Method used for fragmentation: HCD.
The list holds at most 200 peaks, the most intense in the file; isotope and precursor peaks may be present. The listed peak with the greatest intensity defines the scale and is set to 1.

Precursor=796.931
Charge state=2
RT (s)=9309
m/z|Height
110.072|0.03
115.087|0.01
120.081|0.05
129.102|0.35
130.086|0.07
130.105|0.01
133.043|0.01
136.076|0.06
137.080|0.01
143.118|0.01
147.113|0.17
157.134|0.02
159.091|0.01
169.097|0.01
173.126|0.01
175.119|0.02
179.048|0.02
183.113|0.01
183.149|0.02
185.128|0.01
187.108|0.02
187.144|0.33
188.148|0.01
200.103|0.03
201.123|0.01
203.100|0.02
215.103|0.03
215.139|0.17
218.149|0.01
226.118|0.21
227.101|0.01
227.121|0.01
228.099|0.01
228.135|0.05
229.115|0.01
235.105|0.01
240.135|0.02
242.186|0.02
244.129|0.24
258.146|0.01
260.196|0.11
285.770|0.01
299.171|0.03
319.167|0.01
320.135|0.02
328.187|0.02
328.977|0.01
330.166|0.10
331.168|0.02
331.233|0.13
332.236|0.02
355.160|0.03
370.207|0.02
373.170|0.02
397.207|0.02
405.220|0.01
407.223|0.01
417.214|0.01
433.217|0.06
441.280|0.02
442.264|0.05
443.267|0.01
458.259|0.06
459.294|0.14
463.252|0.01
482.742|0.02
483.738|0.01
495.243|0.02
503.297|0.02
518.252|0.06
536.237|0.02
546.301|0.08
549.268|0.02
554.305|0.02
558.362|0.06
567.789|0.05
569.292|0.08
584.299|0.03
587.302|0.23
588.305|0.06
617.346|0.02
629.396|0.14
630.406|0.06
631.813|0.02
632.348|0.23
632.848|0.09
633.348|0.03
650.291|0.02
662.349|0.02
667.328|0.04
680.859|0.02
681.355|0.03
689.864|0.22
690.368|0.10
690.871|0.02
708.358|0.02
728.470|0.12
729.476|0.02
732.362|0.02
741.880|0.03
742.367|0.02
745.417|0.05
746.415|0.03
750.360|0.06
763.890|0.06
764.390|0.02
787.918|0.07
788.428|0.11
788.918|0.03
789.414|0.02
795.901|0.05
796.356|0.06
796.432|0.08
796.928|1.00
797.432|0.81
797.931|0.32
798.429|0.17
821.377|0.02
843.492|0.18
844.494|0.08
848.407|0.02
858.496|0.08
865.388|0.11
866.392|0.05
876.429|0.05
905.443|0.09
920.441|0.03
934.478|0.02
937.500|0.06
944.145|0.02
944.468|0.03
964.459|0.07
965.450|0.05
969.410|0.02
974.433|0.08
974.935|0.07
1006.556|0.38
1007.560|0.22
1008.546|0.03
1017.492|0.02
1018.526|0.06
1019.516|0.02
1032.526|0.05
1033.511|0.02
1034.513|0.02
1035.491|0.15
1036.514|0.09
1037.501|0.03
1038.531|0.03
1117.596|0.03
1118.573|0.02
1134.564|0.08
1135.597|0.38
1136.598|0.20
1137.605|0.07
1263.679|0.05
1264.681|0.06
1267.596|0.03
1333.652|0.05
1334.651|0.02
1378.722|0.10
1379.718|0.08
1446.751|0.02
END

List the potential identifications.
TLDKEYDVAVQAIK
Est. probability: 0.99

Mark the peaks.
147.113 y1+, 260.196 y2+, 331.233 y3+, 459.294 y4+, 558.362 y5+, 629.396 y6+, 728.470 y7+, 843.492 y8+, 1006.556 y9+, 1135.597 y10+, 1263.679 y11+, 632.348 y11++, 1378.722 y12+, 689.864 y12++, 215.139 b2+, 330.166 b3+, 458.259 b4+, 587.302 b5+, 750.360 b6+, 865.388 b7+, 964.459 b8+, 1035.491 b9+, 518.252 b9++, 1134.564 b10+, 567.789 b10++, 631.813 b11++, 1333.652 b12+, 667.328 b12++, 1446.751 b13+, 129.102 y1-H2O+, 130.086 y1-NH3+, 242.186 y2-H2O+, 441.280 y4-H2O+, 442.264 y4-NH3+, 1117.596 y10-H2O+, 1118.573 y10-NH3+, 680.859 y12-H2O++, 681.355 y12-NH3++, 569.292 b5-H2O+, 732.362 b6-H2O+, 1017.492 b9-H2O+, 187.144 a2+, 787.918 p-H2O++, 796.928 p++, 157.134 internal AI-CO, 185.128 internal AI, 187.108 internal DV-CO, 200.103 internal QA, 215.103 internal DV, 228.135 internal VQ, 240.135 internal KE-H2O, 244.129 internal DK, 258.146 internal KE, 299.171 internal AVQ, 355.160 internal DKE-H2O, 370.207 internal AVQA, 373.170 internal DKE, 536.237 internal DKEY, 136.076 immonium Y, 130.105 y1-H2O+ isotope, 137.080 immonium Y isotope, 188.148 a2+ isotope, 331.168 b3+ isotope, 332.236 y3+ isotope, 443.267 y4-NH3+ isotope, 588.305 b5+ isotope, 632.848 y11++ isotope, 633.348 y11++ 2nd isotope, 690.368 y12++ isotope, 690.871 y12++ 2nd isotope, 729.476 y7+ isotope, 797.432 p++ isotope, 797.931 p++ 2nd isotope, 798.429 p++ 3rd isotope, 844.494 y8+ isotope, 866.392 b7+ isotope, 1007.560 y9+ isotope, 1136.598 y10+ isotope, 1137.605 y10+ 2nd isotope, 1264.681 y11+ isotope, 1334.651 b12+ isotope, 1379.718 y12+ isotope

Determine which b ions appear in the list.
b2, b3, b4, b5, b6, b7, b8, b9, b10, b11, b12 and b13.

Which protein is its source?
Cohesin subunit SA-2 (STAG2, Q8N3U4), residues 379 to 392.